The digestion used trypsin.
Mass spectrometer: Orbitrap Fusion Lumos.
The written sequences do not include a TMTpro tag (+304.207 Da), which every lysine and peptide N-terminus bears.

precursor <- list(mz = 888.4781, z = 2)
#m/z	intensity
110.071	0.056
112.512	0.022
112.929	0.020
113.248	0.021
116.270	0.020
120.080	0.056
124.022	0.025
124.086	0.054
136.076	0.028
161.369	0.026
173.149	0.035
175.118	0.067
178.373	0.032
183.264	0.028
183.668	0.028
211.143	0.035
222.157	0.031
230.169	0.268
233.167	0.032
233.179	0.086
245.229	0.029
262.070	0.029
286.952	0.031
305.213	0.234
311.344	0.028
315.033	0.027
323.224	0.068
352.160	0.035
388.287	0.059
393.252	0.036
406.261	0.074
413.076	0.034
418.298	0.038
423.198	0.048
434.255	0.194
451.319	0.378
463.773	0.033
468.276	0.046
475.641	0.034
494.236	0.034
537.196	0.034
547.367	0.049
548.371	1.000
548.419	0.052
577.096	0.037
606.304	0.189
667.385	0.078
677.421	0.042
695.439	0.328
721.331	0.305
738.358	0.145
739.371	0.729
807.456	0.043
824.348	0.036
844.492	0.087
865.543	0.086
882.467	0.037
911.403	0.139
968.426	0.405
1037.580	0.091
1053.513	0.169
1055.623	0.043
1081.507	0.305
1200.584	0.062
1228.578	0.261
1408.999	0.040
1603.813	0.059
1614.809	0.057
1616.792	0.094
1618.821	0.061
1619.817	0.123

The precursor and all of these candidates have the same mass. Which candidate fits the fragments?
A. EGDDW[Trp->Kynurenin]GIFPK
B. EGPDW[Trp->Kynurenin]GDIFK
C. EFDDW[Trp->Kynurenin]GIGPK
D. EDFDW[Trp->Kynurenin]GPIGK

The answer is A.

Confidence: probable
Peak annotations:
548.371  y2
968.426  b6
451.319  y1
695.439  y3
721.331  b4
1081.507  b7
1228.578  b8
305.213  cleaved tag
434.255  b1
606.304  b3
1053.513  a7
911.403  b5
865.543  y5
406.261  a1
1200.584  a8
120.080  immonium F
1055.623  y6